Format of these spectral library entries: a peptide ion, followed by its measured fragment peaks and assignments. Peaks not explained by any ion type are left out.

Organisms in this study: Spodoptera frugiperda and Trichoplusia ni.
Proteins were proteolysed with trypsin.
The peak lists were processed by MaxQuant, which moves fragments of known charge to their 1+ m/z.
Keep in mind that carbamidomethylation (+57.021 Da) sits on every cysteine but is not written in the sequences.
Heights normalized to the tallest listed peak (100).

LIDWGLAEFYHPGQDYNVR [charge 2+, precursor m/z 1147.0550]
110.0716   10 "imm H"
120.0811   5 "imm F"
136.0761   3 "imm Y"
159.0918   11 "imm W"
171.1132   2 "internal GL"
175.1190   11 "y1"
199.1806   11 "a2"
201.0870   3 "internal AE"
227.1756   6 "b2"
244.1093   4 "internal WG"
274.1193   5 "internal DW-CO"
274.1873   2 "y2"
302.1129   5 "internal DW"
342.2020   15 "b3"
357.1932   4 "internal WGL"
359.1349   13 "internal DWG"
371.1989   3 "y3-NH3"
388.2288   2 "y3"
448.1979   2 "internal FYH"
472.2199   11 "internal IDWG"
534.2604   2 "y4-NH3"
551.2939   31 "y4"
585.3047   12 "b5"
666.3226   5 "y5"
794.3748   3 "y6"
851.3995   8 "y7"
898.4725   3 "b8"
931.4283   6 "y8-NH3"
948.4530   100 "y8"
976.4677   6 "y16 2+"
1067.4984   6 "y9-H2O"
1085.5107   40 "y9"
1248.5760   21 "y10"
1345.6614   4 "b11"
1395.6444   21 "y11"
1506.6855   3 "y12-H2O"
1524.6862   17 "y12"
1595.7245   23 "y13"
1708.8124   4 "y14"
1765.8250   12 "y15"
Confidence: high

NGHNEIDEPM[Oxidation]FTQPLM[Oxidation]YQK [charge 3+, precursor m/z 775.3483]
110.0717   35 "imm H"
120.0811   69 "imm F"
129.1024   46 "y1-H2O"
130.0865   24 "y1-NH3"
136.0759   22 "imm Y"
147.1129   47 "y1"
258.1451   40 "y2-NH3"
291.1247   29 "b3-H2O"
309.1313   33 "b3"
358.1776   32 "internal PLM[Oxidation]"
392.1658   19 "internal PM[Oxidation]F"
423.1745   20 "b4"
438.2375   24 "y3"
552.2134   38 "b5"
585.2692   16 "y4"
665.2965   66 "b6"
731.4109   70 "y6-CH4SO"
780.3257   45 "b7"
795.4089   100 "y6"
892.3448   21 "b8-NH3"
906.4418   22 "y7-NH3"
909.3689   82 "b8"
1006.4226   19 "b9"
Confidence: high

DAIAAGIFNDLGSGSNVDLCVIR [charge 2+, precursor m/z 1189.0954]
120.0809   21 "imm F"
175.1188   47 "y1"
185.1284   13 "internal AI"
187.0714   18 "b2"
200.1020   7 "internal AAG"
242.1495   8 "internal AGI"
256.1645   9 "internal AIA"
262.1178   6 "internal FN"
272.1593   9 "a3"
288.2021   17 "y2"
300.1543   56 "b3"
313.1872   10 "internal IAAG"
329.1453   19 "internal NVD"
371.1917   33 "b4"
377.1445   14 "internal FND"
387.2713   12 "y3"
442.2281   10 "b5"
471.2559   21 "a6"
481.2400   8 "b6-H2O"
499.2507   55 "b6"
547.3040   25 "y4"
584.3406   7 "a7"
612.3350   13 "b7"
660.3852   76 "y5"
775.4130   35 "y6"
874.4838   8 "y7"
988.5211   14 "y8"
1075.5554   16 "y9"
1132.5770   46 "y10"
1219.6082   35 "y11"
1276.6292   100 "y12"
1389.7131   52 "y13"
1504.7393   26 "y14"
1618.7885   30 "y15"
1747.8376   10 "y16-H2O"
1765.8505   58 "y16"
1935.9517   19 "y18"
Confidence: high

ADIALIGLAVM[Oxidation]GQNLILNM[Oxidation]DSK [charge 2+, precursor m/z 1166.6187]
129.1024   9 "y1-H2O"
147.1125   7 "y1"
157.1336   9 "internal IA-CO"
185.1284   22 "internal IA"
234.1451   16 "y2"
242.1494   10 "internal GLA"
284.1962   9 "internal LIG"
298.2120   22 "internal IAL"
300.1556   81 "b3"
341.2181   9 "internal NLI"
349.1724   10 "y3"
353.1809   8 "b4-H2O"
355.2339   12 "internal ALIG"
371.1922   100 "b4"
413.2423   22 "internal DIAL"
432.2090   7 "y4-CH4SO"
456.2823   28 "a5"
466.2650   9 "b5-H2O"
484.2765   67 "b5"
496.2061   13 "y4"
546.2513   23 "y5-CH4SO"
593.2200   8 "y5-NH3"
597.3641   7 "b6"
610.2502   39 "y5"
636.3690   7 "b7-H2O"
654.3824   30 "b7"
659.3336   41 "y6-CH4SO"
723.3325   54 "y6"
767.4673   9 "b8"
772.4202   17 "y7-CH4SO"
836.4170   22 "y7"
1063.5525   10 "y9"
1184.6304   10 "y11-CH4SO"
1248.6210   19 "y11"
1331.6624   20 "y12-CH4SO"
1395.6694   8 "y12"
1430.7295   15 "y13-CH4SO"
1501.7639   18 "y14-CH4SO"
1671.8719   17 "y16-CH4SO"
Confidence: high